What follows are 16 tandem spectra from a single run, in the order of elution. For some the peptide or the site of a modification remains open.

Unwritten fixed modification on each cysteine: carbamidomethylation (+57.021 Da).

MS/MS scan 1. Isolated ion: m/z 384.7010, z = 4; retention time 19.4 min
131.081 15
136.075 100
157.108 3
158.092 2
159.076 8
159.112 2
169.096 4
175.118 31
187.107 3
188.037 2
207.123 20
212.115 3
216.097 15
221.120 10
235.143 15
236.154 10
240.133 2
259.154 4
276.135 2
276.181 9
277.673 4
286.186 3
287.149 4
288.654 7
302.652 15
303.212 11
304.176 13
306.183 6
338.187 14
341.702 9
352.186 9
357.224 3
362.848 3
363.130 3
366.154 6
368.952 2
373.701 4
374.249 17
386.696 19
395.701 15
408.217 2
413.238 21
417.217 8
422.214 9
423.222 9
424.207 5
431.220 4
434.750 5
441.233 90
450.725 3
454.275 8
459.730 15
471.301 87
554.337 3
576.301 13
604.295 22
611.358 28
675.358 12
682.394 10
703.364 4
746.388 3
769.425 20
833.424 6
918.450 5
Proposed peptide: RFHYVSAGM[+15.9949]PAKR
ID confidence: high, 99%
Peak annotations: 131.081 (int SA-CO) | 136.075 (imm Y) | 157.108 (y1-H2O+) | 158.092 (y1-NH3+) | 159.076 (int SA) | 159.112 (int VS-CO) | 169.096 (int PA) | 175.118 (y1+) | 187.107 (int VS) | 212.115 (b3-H2O++) | 216.097 (int SAG) | 221.120 (b3++) | 236.154 (y4++) | 276.181 (a2+) | 286.186 (y2-NH3+) | 287.149 (b2-NH3+) | 302.652 (b4++) | 303.212 (y2+) | 304.176 (b2+) | 341.702 (y7-CH4SO++) | 352.186 (b5++) | 357.224 (y3-NH3+) | 363.130 (int SAGM[+15.9949]) | 373.701 (y7++) | 374.249 (y3+) | 386.696 (b6-H2O++) | 395.701 (b6++) | 413.238 (a3+) | 417.217 (y8++) | 422.214 (b7-H2O++) | 423.222 (b3-H2O+) | 424.207 (b3-NH3+) | 431.220 (b7++) | 441.233 (b3+) | 450.725 (b8-H2O++) | 454.275 (y4-NH3+) | 459.730 (b8++) | 471.301 (y4+) | 554.337 (y5-CH4SO+) | 576.301 (a4+) | 604.295 (b4+) | 611.358 (y6-CH4SO+) | 675.358 (y6+) | 682.394 (y7-CH4SO+) | 703.364 (b5+) | 746.388 (y7+) | 769.425 (y8-CH4SO+) | 833.424 (y8+) | 918.450 (b8+)

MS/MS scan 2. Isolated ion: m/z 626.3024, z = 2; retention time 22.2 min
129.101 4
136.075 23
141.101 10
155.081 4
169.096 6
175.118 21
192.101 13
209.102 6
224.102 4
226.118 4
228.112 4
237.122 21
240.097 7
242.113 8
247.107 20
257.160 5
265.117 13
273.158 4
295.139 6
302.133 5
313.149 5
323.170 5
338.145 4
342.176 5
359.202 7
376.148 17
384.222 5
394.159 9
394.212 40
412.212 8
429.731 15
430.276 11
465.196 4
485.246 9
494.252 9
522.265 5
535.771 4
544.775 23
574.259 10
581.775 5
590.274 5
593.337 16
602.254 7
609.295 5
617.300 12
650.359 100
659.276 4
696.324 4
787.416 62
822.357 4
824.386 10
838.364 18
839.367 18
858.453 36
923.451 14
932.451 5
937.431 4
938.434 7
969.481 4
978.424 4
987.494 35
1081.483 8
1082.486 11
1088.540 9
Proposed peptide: YTEAHGYGVVR
ID confidence: high, 99%
Peak annotations: 136.075 (imm Y) | 175.118 (y1+) | 209.102 (int AH) | 237.122 (a2+) | 247.107 (b2-H2O+) | 257.160 (y2-NH3+) | 265.117 (b2+) | 302.133 (int TEA) | 338.145 (int EAH) | 376.148 (b3-H2O+) | 394.159 (b3+) | 394.212 (y7++) | 429.731 (y8++) | 430.276 (y4+) | 465.196 (b4+) | 485.246 (y9-H2O++) | 494.252 (y9++) | 535.771 (y10-H2O++) | 544.775 (y10++) | 574.259 (a5+) | 593.337 (y5+) | 602.254 (b5+) | 617.300 (precursor-H2O++) | 650.359 (y6+) | 659.276 (b6+) | 787.416 (y7+) | 858.453 (y8+) | 969.481 (y9-H2O+) | 978.424 (b9+) | 987.494 (y9+) | 1088.540 (y10+)

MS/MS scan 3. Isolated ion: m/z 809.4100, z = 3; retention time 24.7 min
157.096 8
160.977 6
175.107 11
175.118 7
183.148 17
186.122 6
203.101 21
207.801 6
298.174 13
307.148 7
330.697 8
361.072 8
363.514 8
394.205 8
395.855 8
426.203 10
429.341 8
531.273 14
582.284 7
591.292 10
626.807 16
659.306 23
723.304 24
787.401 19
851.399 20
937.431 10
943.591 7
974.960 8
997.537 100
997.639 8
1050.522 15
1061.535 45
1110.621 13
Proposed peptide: TTIENEKDLHAIPIKGENM[+15.9949]TR
ID confidence: fairly high, 90%
Peak annotations: 175.107 (a2+) | 175.118 (y1+) | 186.122 (int KG) | 203.101 (b2+) | 298.174 (b3-H2O+) | 394.205 (y7-CH4SO++) | 426.203 (y7++) | 531.273 (y9++) | 582.284 (b10-H2O++) | 591.292 (b10++) | 626.807 (b11++) | 659.306 (y6-CH4SO+) | 723.304 (y6+) | 787.401 (y7-CH4SO+) | 851.399 (y7+) | 997.537 (y9-CH4SO+) | 1061.535 (y9+) | 1110.621 (y10-CH4SO+)

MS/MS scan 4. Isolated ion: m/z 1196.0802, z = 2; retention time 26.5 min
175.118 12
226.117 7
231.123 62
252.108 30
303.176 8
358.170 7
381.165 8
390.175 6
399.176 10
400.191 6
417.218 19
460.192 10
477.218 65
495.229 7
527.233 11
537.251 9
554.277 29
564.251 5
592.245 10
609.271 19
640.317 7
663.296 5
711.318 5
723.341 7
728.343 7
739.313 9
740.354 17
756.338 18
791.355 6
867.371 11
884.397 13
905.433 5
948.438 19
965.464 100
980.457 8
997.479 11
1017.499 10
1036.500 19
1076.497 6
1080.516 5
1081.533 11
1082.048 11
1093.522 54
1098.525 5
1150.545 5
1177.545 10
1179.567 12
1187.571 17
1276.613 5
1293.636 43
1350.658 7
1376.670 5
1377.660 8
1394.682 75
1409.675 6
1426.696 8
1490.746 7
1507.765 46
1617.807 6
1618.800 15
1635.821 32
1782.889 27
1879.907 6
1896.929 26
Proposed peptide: NDKHNFQLTVTGAPQWHNQR
ID confidence: high, 99%
Peak annotations: 175.118 (y1+) | 226.117 (int PQ) | 252.108 (int HN) | 303.176 (y2+) | 358.170 (b3+) | 390.175 (int NFQ) | 399.176 (int HNF) | 400.191 (y3-NH3+) | 417.218 (y3+) | 477.218 (b4-H2O+) | 495.229 (b4+) | 527.233 (int HNFQ) | 537.251 (y4-NH3+) | 554.277 (y4+) | 592.245 (b5-NH3+) | 609.271 (b5+) | 663.296 (int PQWHN) | 728.343 (a6+) | 739.313 (b6-NH3+) | 740.354 (y5+) | 756.338 (b6+) | 791.355 (int PQWHNQ) | 867.371 (b7-NH3+) | 884.397 (b7+) | 948.438 (y7-NH3+) | 965.464 (y7+) | 980.457 (b8-NH3+) | 997.479 (b8+) | 1017.499 (y17++) | 1036.500 (y8+) | 1076.497 (y9-NH3+) | 1080.516 (b9-H2O+) | 1093.522 (y9+) | 1098.525 (b9+) | 1177.545 (y10-NH3+) | 1187.571 (precursor-NH3++) | 1276.613 (y11-NH3+) | 1293.636 (y11+) | 1376.670 (y12-H2O+) | 1377.660 (y12-NH3+) | 1394.682 (y12+) | 1409.675 (b13-NH3+) | 1426.696 (b13+) | 1490.746 (y13-NH3+) | 1507.765 (y13+) | 1617.807 (y14-H2O+) | 1618.800 (y14-NH3+) | 1635.821 (y14+) | 1782.889 (y15+) | 1879.907 (y16-NH3+) | 1896.929 (y16+)

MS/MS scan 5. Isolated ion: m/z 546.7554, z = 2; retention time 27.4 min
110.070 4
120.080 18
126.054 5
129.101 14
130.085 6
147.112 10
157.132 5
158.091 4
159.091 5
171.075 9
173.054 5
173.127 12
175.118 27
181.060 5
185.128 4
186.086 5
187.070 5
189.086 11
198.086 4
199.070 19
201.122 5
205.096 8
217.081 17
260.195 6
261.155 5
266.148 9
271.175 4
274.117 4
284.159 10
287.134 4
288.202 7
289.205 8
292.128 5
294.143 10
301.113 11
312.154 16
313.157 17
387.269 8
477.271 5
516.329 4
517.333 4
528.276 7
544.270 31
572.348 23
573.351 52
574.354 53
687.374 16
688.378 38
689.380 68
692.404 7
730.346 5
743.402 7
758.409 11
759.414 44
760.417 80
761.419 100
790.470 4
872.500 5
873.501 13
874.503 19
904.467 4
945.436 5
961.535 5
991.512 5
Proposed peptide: FGSAWPGENK
ID confidence: fairly high, 90%
Peak annotations: 120.080 (imm F) | 129.101 (y1-H2O+) | 130.085 (y1-NH3+) | 147.112 (y1+) | 159.091 (imm W) | 205.096 (b2+) | 261.155 (y2+) | 274.117 (b3-H2O+) | 292.128 (b3+) | 544.270 (y5+) | 730.346 (y6+) | 945.436 (y9+)

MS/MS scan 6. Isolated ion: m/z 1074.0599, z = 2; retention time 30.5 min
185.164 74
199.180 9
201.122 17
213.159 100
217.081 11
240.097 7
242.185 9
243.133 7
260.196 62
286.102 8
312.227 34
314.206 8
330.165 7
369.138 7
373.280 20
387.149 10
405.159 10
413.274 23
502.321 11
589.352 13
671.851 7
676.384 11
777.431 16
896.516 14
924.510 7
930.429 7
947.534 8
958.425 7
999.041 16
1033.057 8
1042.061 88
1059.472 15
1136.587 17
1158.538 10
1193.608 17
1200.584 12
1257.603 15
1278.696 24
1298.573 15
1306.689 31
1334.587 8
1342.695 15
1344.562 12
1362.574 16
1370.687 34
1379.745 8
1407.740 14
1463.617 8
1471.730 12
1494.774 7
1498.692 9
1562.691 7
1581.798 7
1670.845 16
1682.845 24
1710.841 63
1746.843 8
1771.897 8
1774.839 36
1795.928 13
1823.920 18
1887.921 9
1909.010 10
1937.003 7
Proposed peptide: VIVTPEREM[+15.9949]EGITSSEIIK
ID confidence: high, 99%
Peak annotations: 185.164 (a2+) | 201.122 (int VT) | 213.159 (b2+) | 217.081 (int SE) | 242.185 (y2-H2O+) | 243.133 (int EI) | 260.196 (y2+) | 312.227 (b3+) | 314.206 (int IVT) | 330.165 (int SEI) | 373.280 (y3+) | 405.159 (int TSSE) | 413.274 (b4+) | 502.321 (y4+) | 589.352 (y5+) | 676.384 (y6+) | 777.431 (y7+) | 896.516 (a8+) | 924.510 (b8+) | 947.534 (y9+) | 1042.061 (precursor-CH4SO++) | 1136.587 (b10-CH4SO+) | 1193.608 (b11-CH4SO+) | 1200.584 (b10+) | 1257.603 (b11+) | 1306.689 (b12-CH4SO+) | 1342.695 (a12+) | 1370.687 (b12+) | 1407.740 (b13-CH4SO+) | 1471.730 (b13+) | 1494.774 (b14-CH4SO+) | 1581.798 (b15-CH4SO+) | 1670.845 (y15-CH4SO+) | 1710.841 (b16-CH4SO+) | 1746.843 (a16+) | 1771.897 (y16-CH4SO+) | 1774.839 (b16+) | 1823.920 (b17-CH4SO+) | 1887.921 (b17+) | 1937.003 (b18-CH4SO+)

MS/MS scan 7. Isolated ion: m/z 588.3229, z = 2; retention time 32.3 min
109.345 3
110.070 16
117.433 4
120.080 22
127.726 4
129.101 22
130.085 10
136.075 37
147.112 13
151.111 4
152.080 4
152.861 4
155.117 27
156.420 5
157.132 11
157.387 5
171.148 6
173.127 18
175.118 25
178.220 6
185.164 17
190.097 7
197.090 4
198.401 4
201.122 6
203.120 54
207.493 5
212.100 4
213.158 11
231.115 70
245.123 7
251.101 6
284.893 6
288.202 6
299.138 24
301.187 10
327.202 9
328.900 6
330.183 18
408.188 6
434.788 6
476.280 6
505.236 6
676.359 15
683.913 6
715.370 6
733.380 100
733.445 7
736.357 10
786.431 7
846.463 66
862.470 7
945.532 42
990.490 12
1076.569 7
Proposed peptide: VMVIGAETLSR
ID confidence: high, 99%
Peak annotations: 173.127 (int LS-CO) | 175.118 (y1+) | 185.164 (int VI-CO) | 201.122 (int LS) | 203.120 (a2+) | 213.158 (int VI) | 231.115 (b2+) | 245.123 (y2-NH3+) | 330.183 (b3+) | 476.280 (y4+) | 676.359 (y6+) | 715.370 (y7-H2O+) | 733.380 (y7+) | 846.463 (y8+) | 945.532 (y9+) | 1076.569 (y10+)

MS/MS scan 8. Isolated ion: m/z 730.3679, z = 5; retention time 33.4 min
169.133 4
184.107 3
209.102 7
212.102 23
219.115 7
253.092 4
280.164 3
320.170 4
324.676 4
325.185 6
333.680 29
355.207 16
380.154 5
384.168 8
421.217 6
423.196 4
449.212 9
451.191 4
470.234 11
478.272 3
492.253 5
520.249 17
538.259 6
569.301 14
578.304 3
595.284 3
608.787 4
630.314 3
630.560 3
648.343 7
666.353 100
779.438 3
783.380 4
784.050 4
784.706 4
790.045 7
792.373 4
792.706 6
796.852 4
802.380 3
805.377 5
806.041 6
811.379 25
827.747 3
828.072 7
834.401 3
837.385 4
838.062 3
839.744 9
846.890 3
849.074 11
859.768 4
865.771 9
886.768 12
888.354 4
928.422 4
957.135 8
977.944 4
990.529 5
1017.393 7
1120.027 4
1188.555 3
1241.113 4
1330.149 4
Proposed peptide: M[+15.9949]VHEM[+15.9949]IDEFGKDKYVVNLGHGILPNIPVDHAK
ID confidence: fairly high, 90%
Peak annotations: 184.107 (int PN-CO) | 209.102 (int HA) | 212.102 (int PN) | 219.115 (a2+) | 253.092 (int DH) | 320.170 (b3-CH4SO+) | 324.676 (y6-H2O++) | 325.185 (int LPN) | 333.680 (y6++) | 355.207 (y3+) | 384.168 (b3+) | 423.196 (int VDHA) | 449.212 (b4-CH4SO+) | 470.234 (y4+) | 520.249 (int PVDHA) | 569.301 (y5+) | 648.343 (y6-H2O+) | 666.353 (y6+) | 779.438 (y7+) | 792.373 (b20+++) | 792.706 (b20+++ iso1) | 796.852 (b13++) | 811.379 (b21+++) | 849.074 (b22+++) | 886.768 (b23+++) | 888.354 (b7+) | 957.135 (b25+++) | 990.529 (y9+) | 1017.393 (b8+)

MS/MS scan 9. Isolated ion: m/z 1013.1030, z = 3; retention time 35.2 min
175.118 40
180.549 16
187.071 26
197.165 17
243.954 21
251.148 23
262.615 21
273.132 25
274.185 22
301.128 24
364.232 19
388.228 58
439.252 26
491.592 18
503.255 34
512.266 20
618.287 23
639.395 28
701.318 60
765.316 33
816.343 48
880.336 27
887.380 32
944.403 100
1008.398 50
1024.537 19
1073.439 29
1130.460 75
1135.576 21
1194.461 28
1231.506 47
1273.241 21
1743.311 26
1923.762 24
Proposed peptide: KFLLHYFGEEFDSETGEGADM[+15.9949]DDNVR
ID confidence: fairly high, 90%
Peak annotations: 175.118 (y1+) | 274.185 (y2+) | 301.128 (y5-NH3++) | 364.232 (int LLH) | 388.228 (y3+) | 503.255 (y4+) | 618.287 (y5+) | 639.395 (b5+) | 701.318 (y6-CH4SO+) | 765.316 (y6+) | 816.343 (y7-CH4SO+) | 880.336 (y7+) | 887.380 (y8-CH4SO+) | 944.403 (y9-CH4SO+) | 1008.398 (y9+) | 1073.439 (y10-CH4SO+) | 1130.460 (y11-CH4SO+) | 1135.576 (b9+) | 1194.461 (y11+) | 1231.506 (y12-CH4SO+)

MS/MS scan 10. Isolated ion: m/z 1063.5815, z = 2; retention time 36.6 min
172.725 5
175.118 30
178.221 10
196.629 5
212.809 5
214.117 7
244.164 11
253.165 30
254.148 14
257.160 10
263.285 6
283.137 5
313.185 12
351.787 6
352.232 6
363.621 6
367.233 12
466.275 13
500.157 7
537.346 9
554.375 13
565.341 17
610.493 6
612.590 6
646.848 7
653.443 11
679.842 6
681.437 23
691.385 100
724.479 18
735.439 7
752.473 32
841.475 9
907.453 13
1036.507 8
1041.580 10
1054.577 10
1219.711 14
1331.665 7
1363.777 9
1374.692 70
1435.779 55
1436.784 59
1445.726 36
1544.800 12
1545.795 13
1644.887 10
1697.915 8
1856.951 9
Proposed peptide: IRVNVVAPGAIETDFGGGVVR
ID confidence: fairly high, 90%
Peak annotations: 175.118 (y1+) | 214.117 (int VN) | 253.165 (b2-NH3+) | 257.160 (y2-NH3+) | 313.185 (int VNV) | 352.232 (b3-NH3+) | 367.233 (int VVAP) | 466.275 (b4-NH3+) | 565.341 (b5-NH3+) | 653.443 (a6+) | 681.437 (b6+) | 691.385 (y7+) | 724.479 (a7+) | 735.439 (b7-NH3+) | 752.473 (b7+) | 907.453 (y9+) | 1036.507 (y10+) | 1054.577 (precursor-H2O++) | 1219.711 (b12+) | 1374.692 (y14+) | 1435.779 (b14+) | 1436.784 (b14+ iso1) | 1445.726 (y15+) | 1544.800 (y16+) | 1545.795 (y16+ iso1)

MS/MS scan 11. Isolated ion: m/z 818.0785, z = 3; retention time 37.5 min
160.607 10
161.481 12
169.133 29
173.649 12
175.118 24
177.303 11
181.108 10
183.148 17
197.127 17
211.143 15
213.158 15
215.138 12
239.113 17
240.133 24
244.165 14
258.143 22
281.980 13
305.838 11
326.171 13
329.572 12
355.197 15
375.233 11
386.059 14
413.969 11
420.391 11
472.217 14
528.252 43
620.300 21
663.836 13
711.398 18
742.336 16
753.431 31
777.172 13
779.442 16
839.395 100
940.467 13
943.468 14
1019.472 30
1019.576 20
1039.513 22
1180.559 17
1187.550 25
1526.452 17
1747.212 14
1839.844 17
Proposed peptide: KEPSVAVTMDELLTVPVDHESR
ID confidence: fairly high, 90%
Peak annotations: 175.118 (y1+) | 240.133 (b2-H2O+) | 258.143 (b2+) | 355.197 (b3+) | 528.252 (y4+) | 711.398 (b7+) | 742.336 (y6+) | 839.395 (y7+) | 943.468 (b9+) | 1039.513 (y9+) | 1187.550 (b11+)

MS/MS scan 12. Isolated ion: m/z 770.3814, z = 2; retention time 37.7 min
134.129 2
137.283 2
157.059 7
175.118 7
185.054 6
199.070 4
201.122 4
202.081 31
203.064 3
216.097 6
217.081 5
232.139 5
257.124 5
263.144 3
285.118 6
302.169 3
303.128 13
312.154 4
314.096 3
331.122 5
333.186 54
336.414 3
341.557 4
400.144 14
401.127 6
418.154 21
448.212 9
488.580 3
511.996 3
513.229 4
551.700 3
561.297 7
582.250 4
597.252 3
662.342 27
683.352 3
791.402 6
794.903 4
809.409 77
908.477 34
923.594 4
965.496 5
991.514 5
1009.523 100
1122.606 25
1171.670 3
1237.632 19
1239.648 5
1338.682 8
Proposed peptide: SNTDITVFTLDTGR
ID confidence: high, 99%
Peak annotations: 175.118 (y1+) | 185.054 (b2-NH3+) | 199.070 (int TD-H2O) | 201.122 (int TV) | 202.081 (b2+) | 216.097 (int NT) | 217.081 (int TD) | 232.139 (y2+) | 285.118 (b3-H2O+) | 303.128 (b3+) | 331.122 (int NTD) | 333.186 (y3+) | 400.144 (b4-H2O+) | 401.127 (b4-NH3+) | 418.154 (b4+) | 448.212 (y4+) | 513.229 (b5-H2O+) | 561.297 (y5+) | 662.342 (y6+) | 791.402 (y7-H2O+) | 809.409 (y7+) | 908.477 (y8+) | 991.514 (y9-H2O+) | 1009.523 (y9+) | 1122.606 (y10+) | 1237.632 (y11+) | 1338.682 (y12+)

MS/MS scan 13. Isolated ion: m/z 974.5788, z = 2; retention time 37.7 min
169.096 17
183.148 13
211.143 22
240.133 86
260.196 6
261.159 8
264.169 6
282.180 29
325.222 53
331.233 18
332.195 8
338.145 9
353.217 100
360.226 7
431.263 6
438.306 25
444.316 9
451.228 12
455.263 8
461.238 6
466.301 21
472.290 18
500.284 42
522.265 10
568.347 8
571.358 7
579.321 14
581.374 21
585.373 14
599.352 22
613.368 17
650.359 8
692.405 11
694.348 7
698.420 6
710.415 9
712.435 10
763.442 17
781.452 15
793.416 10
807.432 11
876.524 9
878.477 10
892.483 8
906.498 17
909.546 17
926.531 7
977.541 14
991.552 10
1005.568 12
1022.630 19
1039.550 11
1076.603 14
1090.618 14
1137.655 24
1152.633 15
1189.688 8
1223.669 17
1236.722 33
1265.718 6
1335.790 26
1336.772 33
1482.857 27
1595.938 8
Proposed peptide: LPAALFVVDIKAEHIAIK
ID confidence: high, 99%
Peak annotations: 169.096 (int PA) | 183.148 (a2+) | 211.143 (b2+) | 240.133 (int PAA) | 260.196 (y2+) | 261.159 (int LF) | 264.169 (b3-H2O+) | 282.180 (b3+) | 325.222 (a4+) | 331.233 (y3+) | 332.195 (int ALF) | 338.145 (int AEH) | 353.217 (b4+) | 360.226 (int LFV) | 431.263 (int ALFV) | 438.306 (a5+) | 444.316 (y4+) | 451.228 (int AEHI) | 461.238 (int FVVD) | 466.301 (b5+) | 500.284 (int PAALF) | 581.374 (y5+) | 585.373 (a6+) | 599.352 (int PAALFV) | 613.368 (b6+) | 692.405 (y6-H2O+) | 710.415 (y6+) | 712.435 (b7+) | 763.442 (y7-H2O+) | 781.452 (y7+) | 909.546 (y8+) | 926.531 (b9+) | 1022.630 (y9+) | 1137.655 (y10+) | 1236.722 (y11+) | 1335.790 (y12+) | 1482.857 (y13+) | 1595.938 (y14+)

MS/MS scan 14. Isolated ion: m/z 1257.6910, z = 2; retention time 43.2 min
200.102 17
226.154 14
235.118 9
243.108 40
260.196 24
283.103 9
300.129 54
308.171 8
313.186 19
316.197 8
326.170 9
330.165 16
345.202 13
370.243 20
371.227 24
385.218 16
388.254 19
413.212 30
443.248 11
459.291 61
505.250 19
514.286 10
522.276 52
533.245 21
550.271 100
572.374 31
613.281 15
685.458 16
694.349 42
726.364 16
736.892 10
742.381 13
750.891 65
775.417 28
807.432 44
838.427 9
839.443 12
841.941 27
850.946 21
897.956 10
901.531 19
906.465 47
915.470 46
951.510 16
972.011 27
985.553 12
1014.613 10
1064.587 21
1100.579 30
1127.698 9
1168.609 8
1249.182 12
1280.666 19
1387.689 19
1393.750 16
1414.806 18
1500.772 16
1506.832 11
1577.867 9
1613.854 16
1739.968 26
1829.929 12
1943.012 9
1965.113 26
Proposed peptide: NQGLHPKPIDSAELLSEIIAQIK
ID confidence: high, 99%
Peak annotations: 200.102 (int AQ) | 226.154 (int PK) | 235.118 (int HP) | 243.108 (b2+) | 260.196 (y2+) | 283.103 (b3-NH3+) | 300.129 (b3+) | 308.171 (int GLH) | 313.186 (int IAQ) | 326.170 (int PID) | 330.165 (int LSE) | 370.243 (y3-H2O+) | 371.227 (y3-NH3+) | 385.218 (a4+) | 388.254 (y3+) | 413.212 (b4+) | 443.248 (int ELLS) | 459.291 (y4+) | 522.276 (a5+) | 533.245 (b5-NH3+) | 550.271 (b5+) | 572.374 (y5+) | 613.281 (int PIDSAE) | 685.458 (y6+) | 694.349 (b13++) | 742.381 (b14-NH3++) | 750.891 (b14++) | 775.417 (b7+) | 807.432 (b15++) | 841.941 (b16-H2O++) | 850.946 (b16++) | 901.531 (y8+) | 906.465 (b17-H2O++) | 915.470 (b17++) | 972.011 (b18++) | 985.553 (b9+) | 1014.613 (y9+) | 1100.579 (b10+) | 1127.698 (y10+) | 1249.182 (precursor-NH3++) | 1387.689 (b13+) | 1414.806 (y13+) | 1500.772 (b14+) | 1613.854 (b15+) | 1739.968 (y16+) | 1829.929 (b17+) | 1943.012 (b18+) | 1965.113 (y18+)

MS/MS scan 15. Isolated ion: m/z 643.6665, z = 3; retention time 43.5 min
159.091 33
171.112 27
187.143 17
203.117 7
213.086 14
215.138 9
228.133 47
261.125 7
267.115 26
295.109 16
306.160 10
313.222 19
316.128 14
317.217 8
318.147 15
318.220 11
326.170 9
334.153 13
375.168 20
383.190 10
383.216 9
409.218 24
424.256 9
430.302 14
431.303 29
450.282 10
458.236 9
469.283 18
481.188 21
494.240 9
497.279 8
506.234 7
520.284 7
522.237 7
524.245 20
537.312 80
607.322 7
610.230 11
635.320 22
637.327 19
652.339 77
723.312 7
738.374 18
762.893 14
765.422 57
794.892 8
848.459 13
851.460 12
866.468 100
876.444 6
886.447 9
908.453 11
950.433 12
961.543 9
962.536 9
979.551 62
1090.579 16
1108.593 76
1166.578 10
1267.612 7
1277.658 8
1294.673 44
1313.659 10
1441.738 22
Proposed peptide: no reliable match

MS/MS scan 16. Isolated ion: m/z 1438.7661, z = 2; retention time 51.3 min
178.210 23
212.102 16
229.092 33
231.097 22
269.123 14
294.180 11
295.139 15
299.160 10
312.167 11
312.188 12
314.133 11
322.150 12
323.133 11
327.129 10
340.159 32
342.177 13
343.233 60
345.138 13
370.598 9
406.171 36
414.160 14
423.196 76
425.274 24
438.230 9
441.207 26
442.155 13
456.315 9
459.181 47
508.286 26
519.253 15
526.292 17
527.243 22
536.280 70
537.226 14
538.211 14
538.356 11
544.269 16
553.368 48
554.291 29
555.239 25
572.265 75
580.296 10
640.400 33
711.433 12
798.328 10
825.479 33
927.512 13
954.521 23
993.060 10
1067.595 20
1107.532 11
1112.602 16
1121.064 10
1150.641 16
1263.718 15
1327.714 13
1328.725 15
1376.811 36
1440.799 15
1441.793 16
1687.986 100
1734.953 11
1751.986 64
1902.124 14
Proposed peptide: TENNLPNGATIPTIIIM[+15.9949]LENASPLPVK
ID confidence: high, 99%
Peak annotations: 231.097 (b2+) | 269.123 (int PNG) | 294.180 (int TIP-H2O) | 312.188 (int TIP) | 327.129 (b3-H2O+) | 340.159 (int PNGA) | 342.177 (int NNL) | 343.233 (y3+) | 345.138 (b3+) | 425.274 (int IPTI) | 441.207 (int PNGAT) | 442.155 (b4-NH3+) | 456.315 (y4+) | 459.181 (b4+) | 538.356 (int PTIII) | 544.269 (a5+) | 553.368 (y5+) | 554.291 (int PNGATI) | 555.239 (b5-NH3+) | 572.265 (b5+) | 640.400 (y6+) | 711.433 (y7+) | 825.479 (y8+) | 954.521 (y9+) | 1067.595 (y10+) | 1107.532 (b11-H2O+) | 1150.641 (y11-CH4SO+) | 1263.718 (y12-CH4SO+) | 1327.714 (y12+) | 1328.725 (y12+ iso1) | 1376.811 (y13-CH4SO+) | 1440.799 (y13+) | 1441.793 (y13+ iso1) | 1687.986 (y16-CH4SO+) | 1734.953 (y16-NH3+) | 1751.986 (y16+) | 1902.124 (y18-CH4SO+)

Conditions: Material from Flavobacterium johnsoniae UW101 was analysed. Conditions of this sample: strain: UW101; material: soluble fraction; extract: SDS-PAGE gel bands, trypsin digest. The peptides result from digestion with trypsin. For these measurements the instrument was Orbitrap Fusion Lumos.